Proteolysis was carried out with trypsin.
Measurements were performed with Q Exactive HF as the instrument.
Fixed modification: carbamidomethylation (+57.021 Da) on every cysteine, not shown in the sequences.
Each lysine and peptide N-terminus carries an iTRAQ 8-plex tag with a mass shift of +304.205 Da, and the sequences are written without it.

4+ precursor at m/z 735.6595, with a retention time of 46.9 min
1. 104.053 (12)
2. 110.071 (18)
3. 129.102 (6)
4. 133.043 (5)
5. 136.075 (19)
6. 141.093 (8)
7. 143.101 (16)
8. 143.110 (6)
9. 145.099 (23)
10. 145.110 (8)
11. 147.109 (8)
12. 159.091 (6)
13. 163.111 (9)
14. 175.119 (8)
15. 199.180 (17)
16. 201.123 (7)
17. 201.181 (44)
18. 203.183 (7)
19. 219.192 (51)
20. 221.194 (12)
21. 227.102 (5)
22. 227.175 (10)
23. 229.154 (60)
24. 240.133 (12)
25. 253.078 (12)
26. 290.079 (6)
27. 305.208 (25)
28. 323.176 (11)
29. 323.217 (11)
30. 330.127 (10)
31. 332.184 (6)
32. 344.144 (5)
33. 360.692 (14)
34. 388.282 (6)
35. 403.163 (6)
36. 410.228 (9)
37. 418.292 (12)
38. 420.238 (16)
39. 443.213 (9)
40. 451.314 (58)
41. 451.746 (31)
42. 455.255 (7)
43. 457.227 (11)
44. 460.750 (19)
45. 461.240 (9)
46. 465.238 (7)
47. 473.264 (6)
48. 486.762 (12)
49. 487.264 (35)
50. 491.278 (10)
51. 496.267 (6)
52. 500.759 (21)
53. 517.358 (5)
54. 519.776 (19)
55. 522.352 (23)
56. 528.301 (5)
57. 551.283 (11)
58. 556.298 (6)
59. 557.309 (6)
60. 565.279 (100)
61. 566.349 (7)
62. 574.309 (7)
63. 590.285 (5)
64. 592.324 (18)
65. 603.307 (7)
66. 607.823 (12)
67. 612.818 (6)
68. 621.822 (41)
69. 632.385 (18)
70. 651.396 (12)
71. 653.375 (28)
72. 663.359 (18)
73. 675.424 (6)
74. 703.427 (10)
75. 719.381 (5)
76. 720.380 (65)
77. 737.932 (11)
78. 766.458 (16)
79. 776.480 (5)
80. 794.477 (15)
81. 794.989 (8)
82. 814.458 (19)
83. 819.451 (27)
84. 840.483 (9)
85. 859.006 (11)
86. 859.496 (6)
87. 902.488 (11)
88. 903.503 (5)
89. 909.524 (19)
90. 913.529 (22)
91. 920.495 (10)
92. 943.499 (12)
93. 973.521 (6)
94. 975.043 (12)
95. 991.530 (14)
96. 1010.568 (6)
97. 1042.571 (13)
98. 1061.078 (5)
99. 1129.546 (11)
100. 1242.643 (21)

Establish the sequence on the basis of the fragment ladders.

The precursor ion at m/z 735.6595 carries charge 4+, so its neutral mass is 2938.609 Da.

y ions, from the C-terminus, starting at water plus a proton (19.018):
y1 451.314: +432.296 = K(+304.21)
y2 522.352: +71.038 = A
y3 651.396: +129.044 = E
y4 814.458: +163.062 = Y
y5 943.499: +129.041 = E
y6 1042.571: +99.072 = V
What is left from the last y ion to MH+: 1897.05 = unidentified residues

With a proton (1.007) as the starting point, the b ladder from the N-terminus reads:
b1 420.238: +419.231 = D with the terminal +304.21
b2 491.278: +71.040 = A
b3 592.324: +101.046 = T
b4 663.359: +71.035 = A
b5 720.380: +57.021 = G
b6 819.451: +99.071 = V
b7 920.495: +101.044 = T
b8 991.530: +71.035 = A

Between the cleavages of b 991.530 and y 1042.571, by the precursor mass: 906.52 = unidentified residues

These singly charged ions give only part of the sequence: DATAGVTA<gap 906.52>VEYEAK.

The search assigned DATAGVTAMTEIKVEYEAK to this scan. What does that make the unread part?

- MTEIK[iTRAQ8plex]: calculated 906.515, observed 906.52
Total: 2938.609 Da calculated, 2938.609 Da from the precursor.

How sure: high, 99%
Matched peaks: 451.314 [y1] | 522.352 [y2] | 651.396 [y3] | 814.458 [y4] | 943.499 [y5] | 1042.571 [y6] | 737.932 [y7++] | 794.477 [y8++] | 859.006 [y9++] | 909.524 [y10++] | 975.043 [y11++] | 1010.568 [y12++] | 1061.078 [y13++] | 420.238 [b1] | 491.278 [b2] | 592.324 [b3] | 663.359 [b4] | 720.380 [b5] | 819.451 [b6] | 920.495 [b7] | 991.530 [b8] | 473.264 [b2-H2O] | 574.309 [b3-H2O] | 902.488 [b7-H2O] | 973.521 [b8-H2O] | 776.480 [TEIK internal] | 104.053 [imm(M)] | 136.075 [imm(Y)]